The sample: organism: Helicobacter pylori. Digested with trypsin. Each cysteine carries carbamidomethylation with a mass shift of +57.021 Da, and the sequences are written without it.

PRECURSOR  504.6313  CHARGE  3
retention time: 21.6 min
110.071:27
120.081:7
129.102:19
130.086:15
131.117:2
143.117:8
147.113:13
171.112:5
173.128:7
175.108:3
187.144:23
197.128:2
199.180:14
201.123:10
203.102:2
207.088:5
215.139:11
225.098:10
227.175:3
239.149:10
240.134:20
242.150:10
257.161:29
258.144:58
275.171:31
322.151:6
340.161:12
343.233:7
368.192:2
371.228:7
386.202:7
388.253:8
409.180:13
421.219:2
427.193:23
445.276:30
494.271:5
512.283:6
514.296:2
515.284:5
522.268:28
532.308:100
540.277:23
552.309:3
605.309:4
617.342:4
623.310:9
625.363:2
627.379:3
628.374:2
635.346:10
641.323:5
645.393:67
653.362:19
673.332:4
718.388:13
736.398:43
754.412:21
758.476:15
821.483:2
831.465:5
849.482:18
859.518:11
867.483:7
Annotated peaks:
147.113 → y1
275.171 → y2
388.253 → y3
445.276 → y4
532.308 → y5
645.393 → y6
758.476 → y7
859.518 → y8
203.102 → b2
340.161 → b3
427.193 → b4
540.277 → b5
653.362 → b6
754.412 → b7
129.102 → y1-18
130.086 → y1-17
257.161 → y2-18
258.144 → y2-17
371.228 → y3-17
514.296 → y5-18
515.284 → y5-17
627.379 → y6-18
322.151 → b3-18
409.180 → b4-18
522.268 → b5-18
635.346 → b6-18
736.398 → b7-18
849.482 → b8-18
175.108 → a2
512.283 → a5
625.363 → a6
143.117 → int. GI-28
171.112 → int. GI
173.128 → int. SI-28
187.144 → int. LT-28
197.128 → int. LT-18
199.180 → int. IL-28
201.123 → int. SI
207.088 → int. HS-18
215.139 → int. LT
225.098 → int. HS
227.175 → int. IL
242.150 → int. IQ
386.202 → int. SGIQ
110.071 → immonium H
Candidate peptides:
1. TTHSILTLLSGIQK [0.99]
Chemical formula: C67H118N18O21
Theoretical neutral mass: 1510.8719 Da
Matched intensity: 87%
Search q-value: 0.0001
Source protein: Methionine import ATP-binding protein MetN (metN, O26096)
Residues: 173-186
Species: Helicobacter pylori